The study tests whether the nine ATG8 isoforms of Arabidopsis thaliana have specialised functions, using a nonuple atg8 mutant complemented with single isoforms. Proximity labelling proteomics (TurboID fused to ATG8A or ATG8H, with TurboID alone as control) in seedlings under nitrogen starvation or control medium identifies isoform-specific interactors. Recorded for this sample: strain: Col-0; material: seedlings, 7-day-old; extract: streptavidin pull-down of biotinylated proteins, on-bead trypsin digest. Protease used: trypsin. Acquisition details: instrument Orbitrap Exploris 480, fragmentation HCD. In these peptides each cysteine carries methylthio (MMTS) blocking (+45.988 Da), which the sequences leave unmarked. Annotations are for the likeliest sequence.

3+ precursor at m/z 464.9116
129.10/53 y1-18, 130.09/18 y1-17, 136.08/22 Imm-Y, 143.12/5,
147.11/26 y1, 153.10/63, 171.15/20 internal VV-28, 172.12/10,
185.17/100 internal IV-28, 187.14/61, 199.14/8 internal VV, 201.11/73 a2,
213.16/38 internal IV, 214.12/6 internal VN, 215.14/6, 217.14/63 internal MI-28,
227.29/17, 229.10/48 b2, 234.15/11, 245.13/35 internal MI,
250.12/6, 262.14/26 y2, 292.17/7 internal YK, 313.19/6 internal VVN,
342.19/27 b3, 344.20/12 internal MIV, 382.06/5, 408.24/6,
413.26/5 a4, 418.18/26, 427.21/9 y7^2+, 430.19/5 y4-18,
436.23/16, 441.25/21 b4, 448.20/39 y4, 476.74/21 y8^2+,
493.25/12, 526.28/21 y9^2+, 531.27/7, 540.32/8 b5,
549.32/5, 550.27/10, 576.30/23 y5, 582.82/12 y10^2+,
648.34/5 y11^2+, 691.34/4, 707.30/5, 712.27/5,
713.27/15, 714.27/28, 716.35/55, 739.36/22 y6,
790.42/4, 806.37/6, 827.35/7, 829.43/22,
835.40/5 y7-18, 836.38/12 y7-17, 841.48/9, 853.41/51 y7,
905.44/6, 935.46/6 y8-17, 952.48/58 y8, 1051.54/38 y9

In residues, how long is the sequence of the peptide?
Peptide length = 12 residues.

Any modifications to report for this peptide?
Negative.

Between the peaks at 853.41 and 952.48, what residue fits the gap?
gap=99.07; residue=valine (V); residue mass=99.07

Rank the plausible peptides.
PMIVVNYKGEDK - 0.99

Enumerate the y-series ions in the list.
y1, y2, y4, y5, y6, y7, y8, y9, y10 and y11.